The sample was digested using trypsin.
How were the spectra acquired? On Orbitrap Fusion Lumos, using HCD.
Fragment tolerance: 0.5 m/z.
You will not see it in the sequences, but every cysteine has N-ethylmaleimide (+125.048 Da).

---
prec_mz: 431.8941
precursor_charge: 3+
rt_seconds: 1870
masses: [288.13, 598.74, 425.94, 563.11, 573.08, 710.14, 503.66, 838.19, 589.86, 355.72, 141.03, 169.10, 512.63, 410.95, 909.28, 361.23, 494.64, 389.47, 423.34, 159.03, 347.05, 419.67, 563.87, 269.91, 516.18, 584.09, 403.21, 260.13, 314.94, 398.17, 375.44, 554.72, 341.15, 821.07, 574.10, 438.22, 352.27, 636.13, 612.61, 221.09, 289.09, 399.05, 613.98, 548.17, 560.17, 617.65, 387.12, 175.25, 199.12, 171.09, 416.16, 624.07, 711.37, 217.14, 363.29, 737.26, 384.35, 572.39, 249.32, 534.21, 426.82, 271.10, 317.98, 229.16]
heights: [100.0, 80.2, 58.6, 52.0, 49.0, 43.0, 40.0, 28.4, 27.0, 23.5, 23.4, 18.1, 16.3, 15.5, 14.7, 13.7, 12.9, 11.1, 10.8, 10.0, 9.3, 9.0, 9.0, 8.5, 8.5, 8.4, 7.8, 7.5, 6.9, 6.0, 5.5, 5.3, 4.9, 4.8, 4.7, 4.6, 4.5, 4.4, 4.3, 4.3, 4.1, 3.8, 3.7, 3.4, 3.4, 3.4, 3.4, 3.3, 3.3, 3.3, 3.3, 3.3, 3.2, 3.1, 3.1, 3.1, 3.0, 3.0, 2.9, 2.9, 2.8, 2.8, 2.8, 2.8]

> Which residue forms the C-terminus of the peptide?
Residue: arginine (R).

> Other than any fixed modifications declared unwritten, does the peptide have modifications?
The answer is no.

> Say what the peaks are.
| m/z | ion |
|---|---|
| 141.03 | a2 |
| 159.03 | Imm-W |
| 169.10 | b2 |
| 269.91 | b3 |
| 288.13 | y2 |
| 355.72 | y6²⁺ |
| 361.23 | b6²⁺ |
| 389.47 | b7²⁺ |
| 403.21 | y3 |
| 419.67 | y7²⁺ |
| 425.94 | p-H2O³⁺ |
| 494.64 | b9-H2O²⁺ |
| 503.66 | b9²⁺ |
| 512.63 | y8²⁺ |
| 516.18 | y4 |
| 560.17 | b10²⁺ |
| 563.11 | y9²⁺ |
| 573.08 | y5 |
| 574.10 | y5 iso1 |
| 584.09 | b5 |
| 598.74 | y10²⁺ |
| 710.14 | y6 |
| 838.19 | y7 |

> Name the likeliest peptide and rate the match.
PATWQHGLDLR (99%)

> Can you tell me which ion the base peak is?
m/z 288.13 corresponds to y2, i.e. the last 2 residues (LR), charge 1+.

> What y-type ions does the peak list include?
y2, y3, y4, y5, y6, y7, y8, y9 and y10.

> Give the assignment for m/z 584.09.
At m/z 584.09 the ion is b5, which denotes the first 5 residues (PATWQ), charge 1+.